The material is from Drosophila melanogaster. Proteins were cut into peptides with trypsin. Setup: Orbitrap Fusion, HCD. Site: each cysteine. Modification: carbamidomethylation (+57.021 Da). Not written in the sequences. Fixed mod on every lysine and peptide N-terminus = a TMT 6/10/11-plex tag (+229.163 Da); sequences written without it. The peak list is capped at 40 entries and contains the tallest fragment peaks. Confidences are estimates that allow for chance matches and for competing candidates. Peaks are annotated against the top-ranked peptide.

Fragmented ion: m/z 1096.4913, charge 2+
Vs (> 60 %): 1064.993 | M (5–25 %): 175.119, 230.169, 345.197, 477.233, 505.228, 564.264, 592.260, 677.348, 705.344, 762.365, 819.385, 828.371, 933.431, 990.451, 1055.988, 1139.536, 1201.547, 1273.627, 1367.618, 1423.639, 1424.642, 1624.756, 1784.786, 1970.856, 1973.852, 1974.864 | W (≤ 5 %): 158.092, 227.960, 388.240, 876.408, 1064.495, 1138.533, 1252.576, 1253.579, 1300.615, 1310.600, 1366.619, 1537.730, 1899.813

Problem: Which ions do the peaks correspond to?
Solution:
175.12  y1
345.20  b1
505.23  b2
592.26  b3
705.34  b4
762.37  b5
819.39  b6
876.41  b7
933.43  b8
990.45  b9
1201.55  b12
1300.62  b13
158.09  y1-NH3
828.37  y12-CH4SO
1138.53  y16-CH4SO
1252.58  y18-CH4SO
1366.62  y20-CH4SO
1423.64  y21-CH4SO
477.23  a2
564.26  a3
677.35  a4
1064.50  parent-CH4SO++
230.17  whole tag
1139.54  y16-CH4SO iso1
1253.58  y18-CH4SO iso1

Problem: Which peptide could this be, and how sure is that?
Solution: DCSLGGGGGPGGVGGGGGGGGGGM(+15.99)R
Probability correct: 99%
Could also be: none found

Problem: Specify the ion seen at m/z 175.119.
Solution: At m/z 175.119: y1, corresponding to the last residue (R), charge 1+.

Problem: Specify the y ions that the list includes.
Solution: y1.